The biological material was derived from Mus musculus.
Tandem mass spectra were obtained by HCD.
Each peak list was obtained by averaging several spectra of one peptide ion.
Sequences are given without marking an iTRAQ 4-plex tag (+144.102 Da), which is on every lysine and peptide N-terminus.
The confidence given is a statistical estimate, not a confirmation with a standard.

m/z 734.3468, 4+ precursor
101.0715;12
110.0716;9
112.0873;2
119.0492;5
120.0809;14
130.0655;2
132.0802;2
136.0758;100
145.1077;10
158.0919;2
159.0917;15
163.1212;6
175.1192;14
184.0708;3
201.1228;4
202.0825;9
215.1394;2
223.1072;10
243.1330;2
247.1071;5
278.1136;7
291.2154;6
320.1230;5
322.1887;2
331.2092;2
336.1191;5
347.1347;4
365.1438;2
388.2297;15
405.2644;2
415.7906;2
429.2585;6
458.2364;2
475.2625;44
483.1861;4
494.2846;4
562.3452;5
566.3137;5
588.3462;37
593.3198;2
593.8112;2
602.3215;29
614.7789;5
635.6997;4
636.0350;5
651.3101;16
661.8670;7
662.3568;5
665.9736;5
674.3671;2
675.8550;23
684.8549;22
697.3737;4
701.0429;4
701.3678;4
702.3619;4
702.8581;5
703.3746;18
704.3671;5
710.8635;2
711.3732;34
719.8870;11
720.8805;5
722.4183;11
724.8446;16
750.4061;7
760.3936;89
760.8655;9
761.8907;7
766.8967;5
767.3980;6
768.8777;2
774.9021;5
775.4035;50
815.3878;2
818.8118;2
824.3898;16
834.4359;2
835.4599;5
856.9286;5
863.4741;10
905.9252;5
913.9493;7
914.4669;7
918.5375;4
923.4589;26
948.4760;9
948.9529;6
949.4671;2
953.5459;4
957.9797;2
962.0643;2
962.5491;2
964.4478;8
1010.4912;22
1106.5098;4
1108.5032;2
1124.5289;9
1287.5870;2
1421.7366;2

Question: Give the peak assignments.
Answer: 136.08 -> Imm-Y | 760.39 -> y8 | 775.40 -> b13-H3PO4(2+) | 475.26 -> y5 | 588.35 -> y6 | 711.37 -> b12-H3PO4(2+) | 602.32 -> b10-H3PO4(2+) | 923.46 -> y9 | 675.86 -> b11-H3PO4(2+) | 1010.49 -> y10 | 703.37 -> y7 | 824.39 -> b13(2+) | 651.31 -> b10(2+) | 724.84 -> b11(2+) | 388.23 -> y4 | 175.12 -> y1 | 120.08 -> Imm-F | 101.07 -> Imm-Q | 722.42 -> b5 | 145.11 -> tag ion | 202.08 -> internal NS | 110.07 -> Imm-H | 1124.53 -> y11 | 278.11 -> internal YN | 913.95 -> b15-H3PO4(2+) | 429.26 -> b3 | 856.93 -> b14-H3PO4(2+) | 704.37 -> y7 isotope | 566.31 -> b4 | 905.93 -> b14(2+) | 336.12 -> internal YGD | 347.13 -> internal YNS-H2O | 918.54 -> b7 | 494.28 -> b8-H3PO4(2+) | 201.12 -> internal IS | 184.07 -> internal NS-H2O | 331.21 -> y3 | 1421.74 -> b12-H3PO4 | 458.24 -> y5-NH3 | 365.14 -> internal YNS | 815.39 -> b13-H2O(2+) | 158.09 -> y1-NH3 | 112.09 -> Imm-R-NH3 | 1287.59 -> y12

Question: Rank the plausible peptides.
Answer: {"NGLHRPVS(ph)TDFAQYNSYGDISGGVR": "highly likely", "NGLHRPVST(ph)DFAQYNSYGDISGGVR": "less likely"}
These differ only in where the modification sits.

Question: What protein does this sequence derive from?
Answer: Actin-binding LIM protein 1 (Ablim1, Q8K4G5), residues 745 to 769.

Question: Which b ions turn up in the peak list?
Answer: b3, b4, b5, b7, b10, b11, b13 and b14.